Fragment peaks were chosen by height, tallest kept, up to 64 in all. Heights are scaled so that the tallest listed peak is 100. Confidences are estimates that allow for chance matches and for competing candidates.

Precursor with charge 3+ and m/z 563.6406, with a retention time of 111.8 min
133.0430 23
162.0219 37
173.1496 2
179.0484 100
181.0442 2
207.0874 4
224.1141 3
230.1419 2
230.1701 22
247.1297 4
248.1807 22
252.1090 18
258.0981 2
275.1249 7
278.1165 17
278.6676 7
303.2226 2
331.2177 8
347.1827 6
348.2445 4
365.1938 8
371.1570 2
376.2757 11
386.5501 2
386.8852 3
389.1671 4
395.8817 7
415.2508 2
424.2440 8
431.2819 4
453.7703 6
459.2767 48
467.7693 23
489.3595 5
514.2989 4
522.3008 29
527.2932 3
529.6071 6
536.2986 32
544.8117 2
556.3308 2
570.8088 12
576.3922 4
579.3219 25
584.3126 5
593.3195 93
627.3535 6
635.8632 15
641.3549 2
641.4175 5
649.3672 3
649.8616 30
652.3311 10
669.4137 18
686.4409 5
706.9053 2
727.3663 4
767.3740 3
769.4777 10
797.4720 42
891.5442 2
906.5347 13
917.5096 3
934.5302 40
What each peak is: y1 +C(cam) at 179.05 | y2 +V at 278.12 | b1 +(tmt)-T at 331.22 | b2 +Q at 459.28 | b3 +P at 556.33 | b4 +L at 669.41 | b5 +Q at 797.47 | b6 +H at 934.53 | b6^2+ at 467.77 | b7^2+ +H at 536.30 | b8^2+ +N at 593.32 | b9^2+ +L at 649.86 | b6-17 at 917.51 | b7-18^2+ at 527.29 | b8-18^2+ at 584.31 | b9-17^2+ at 641.35 | a1 at 303.22 | a2 at 431.28 | a4 at 641.42 | a5 at 769.48 | a6 at 906.53 | internal HN-28 at 224.11 | internal HH-28 at 247.13 | internal HN at 252.11 | internal HH at 275.12 | internal HNL at 365.19 | internal HHN at 389.17 | internal PLQHHN at 727.37 | Imm-C(cam) at 133.04 | intact tag at 230.17
Call: (tmt)-TQPLQHHNLLVC(cam)
Match confidence: 0.99
Modified residues: a TMT 6/10/11-plex tag on the N-terminus and carbamidomethylation on C12 | Error: -1.9 ppm | Intensity explained: 70% | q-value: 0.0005 | Precursor neutral mass: 1687.900 Da

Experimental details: The biological source of the sample is Homo sapiens. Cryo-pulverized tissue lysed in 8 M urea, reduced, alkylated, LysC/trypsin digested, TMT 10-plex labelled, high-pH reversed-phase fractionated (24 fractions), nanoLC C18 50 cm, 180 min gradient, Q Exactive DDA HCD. Conditions of this sample: material: lung tissue; clinical group: never-smoker lung adenocarcinoma without EGFR or ALK alteration; extract: tryptic peptides, high-pH reversed-phase fraction, global proteome; fraction: 20. Digestion enzyme: trypsin. Precursors were fragmented using HCD; instrument: Q Exactive.